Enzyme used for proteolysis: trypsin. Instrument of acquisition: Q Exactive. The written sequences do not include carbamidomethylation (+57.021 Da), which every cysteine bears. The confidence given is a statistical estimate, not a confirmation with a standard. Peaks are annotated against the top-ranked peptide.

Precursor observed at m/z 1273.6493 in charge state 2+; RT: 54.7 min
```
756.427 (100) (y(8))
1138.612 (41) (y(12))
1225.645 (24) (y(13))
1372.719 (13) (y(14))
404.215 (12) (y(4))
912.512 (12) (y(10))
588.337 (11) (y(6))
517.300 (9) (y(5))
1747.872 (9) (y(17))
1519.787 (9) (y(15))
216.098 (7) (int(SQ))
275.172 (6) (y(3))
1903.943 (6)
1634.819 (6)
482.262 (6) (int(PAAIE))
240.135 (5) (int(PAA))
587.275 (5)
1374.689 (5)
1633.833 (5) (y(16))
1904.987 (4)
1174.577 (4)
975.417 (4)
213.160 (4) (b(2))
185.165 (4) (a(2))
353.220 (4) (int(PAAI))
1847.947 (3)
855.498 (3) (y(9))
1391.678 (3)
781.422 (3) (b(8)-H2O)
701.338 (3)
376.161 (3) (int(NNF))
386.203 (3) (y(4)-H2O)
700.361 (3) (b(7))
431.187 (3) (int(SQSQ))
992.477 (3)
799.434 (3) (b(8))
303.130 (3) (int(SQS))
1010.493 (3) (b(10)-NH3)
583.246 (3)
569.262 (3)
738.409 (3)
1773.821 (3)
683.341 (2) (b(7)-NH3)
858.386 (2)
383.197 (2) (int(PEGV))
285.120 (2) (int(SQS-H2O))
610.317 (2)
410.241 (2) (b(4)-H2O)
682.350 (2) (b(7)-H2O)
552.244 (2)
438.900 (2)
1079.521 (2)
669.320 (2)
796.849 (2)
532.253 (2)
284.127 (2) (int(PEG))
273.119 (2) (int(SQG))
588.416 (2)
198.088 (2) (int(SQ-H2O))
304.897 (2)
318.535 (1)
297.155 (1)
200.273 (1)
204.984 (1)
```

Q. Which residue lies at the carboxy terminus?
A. K (lysine).

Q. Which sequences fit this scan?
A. IVSQSQGVNNFFSPEGVPAAIEGAK (confidence 99%)

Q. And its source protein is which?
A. Mitochondrial genome maintenance protein MGM101 (FUG_LOCUS839, A0A4U9F0P9, Gibberella zeae), residues 301 to 325.

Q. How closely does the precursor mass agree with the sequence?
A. The m/z calculates to 1273.6479, so the error is +1.1 ppm.